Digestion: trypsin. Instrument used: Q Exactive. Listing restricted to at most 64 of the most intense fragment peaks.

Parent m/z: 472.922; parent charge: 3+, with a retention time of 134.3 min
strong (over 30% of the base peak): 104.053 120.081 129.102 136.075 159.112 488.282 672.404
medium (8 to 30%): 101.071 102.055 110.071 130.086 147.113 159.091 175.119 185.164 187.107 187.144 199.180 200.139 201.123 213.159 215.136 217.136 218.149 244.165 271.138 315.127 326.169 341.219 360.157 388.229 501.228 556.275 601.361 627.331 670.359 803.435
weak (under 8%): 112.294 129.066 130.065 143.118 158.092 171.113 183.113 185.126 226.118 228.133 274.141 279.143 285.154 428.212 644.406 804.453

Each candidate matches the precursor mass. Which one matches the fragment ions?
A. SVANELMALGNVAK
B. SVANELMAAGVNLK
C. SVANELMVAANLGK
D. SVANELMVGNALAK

Answer: A

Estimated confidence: secure
Fragment matches: 147.11 [y1] | 218.15 [y2] | 159.11 [y3^2] | 488.28 [y5] | 601.36 [y6] | 672.40 [y7] | 803.44 [y8] | 187.11 [b2] | 501.23 [b5] | 129.10 [y1-H2O] | 130.09 [y1-NH3] | 200.14 [y2-H2O] | 201.12 [y2-NH3] | 271.14 [internal-GNV] | 285.15 [internal-VAN] | 315.13 [internal-ANE] | 428.21 [internal-ANEL] | 102.06 [immonium E] | 104.05 [immonium M]